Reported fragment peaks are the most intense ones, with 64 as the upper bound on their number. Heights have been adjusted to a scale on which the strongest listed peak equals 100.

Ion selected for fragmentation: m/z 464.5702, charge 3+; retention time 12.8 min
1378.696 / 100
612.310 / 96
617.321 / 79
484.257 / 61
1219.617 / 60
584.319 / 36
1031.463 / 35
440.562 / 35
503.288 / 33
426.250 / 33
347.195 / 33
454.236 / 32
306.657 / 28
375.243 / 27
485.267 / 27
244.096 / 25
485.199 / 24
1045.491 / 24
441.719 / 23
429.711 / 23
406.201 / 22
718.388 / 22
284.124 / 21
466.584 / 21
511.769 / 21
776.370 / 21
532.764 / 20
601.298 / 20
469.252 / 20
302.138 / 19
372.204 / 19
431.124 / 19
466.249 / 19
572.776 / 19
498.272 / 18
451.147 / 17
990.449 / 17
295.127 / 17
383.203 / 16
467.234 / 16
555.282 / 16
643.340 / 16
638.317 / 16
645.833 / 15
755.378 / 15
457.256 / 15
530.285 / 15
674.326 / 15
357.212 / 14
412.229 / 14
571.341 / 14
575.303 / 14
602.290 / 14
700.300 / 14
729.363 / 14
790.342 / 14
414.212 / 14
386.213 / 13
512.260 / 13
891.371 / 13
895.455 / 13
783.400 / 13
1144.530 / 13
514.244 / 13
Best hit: TARPEGYNENIK (secure)
Modifications: none; Formula: C59H94N18O21; Calculated mass: 1390.6841 Da; Intensity explained: 33%; Protein match: SusC-like TonB-dependent receptor (Fjoh_1405, A5FK31); Protein's organism: Flavobacterium johnsoniae; Observed mass: 1390.689 Da
Peak assignments:
  503.29 y4+
  617.32 y5+
  1219.62 y10+
  645.83 y11++
  426.25 b4+
  555.28 b5+
  612.31 b6+
  306.66 b6++
  357.21 y3-NH3+
  485.27 y4-H2O+
  1045.49 y9-H2O+
  601.30 y10-H2O++
  584.32 a6+
  284.12 PEG internal
  383.20 RPE internal

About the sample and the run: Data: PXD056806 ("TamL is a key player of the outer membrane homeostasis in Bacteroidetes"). The sample was taken from Flavobacterium johnsoniae. Recorded for this sample: medium: CYE medium. The protein sample was treated with trypsin for digestion. The mass spectrometer used for acquisition was timsTOF Pro.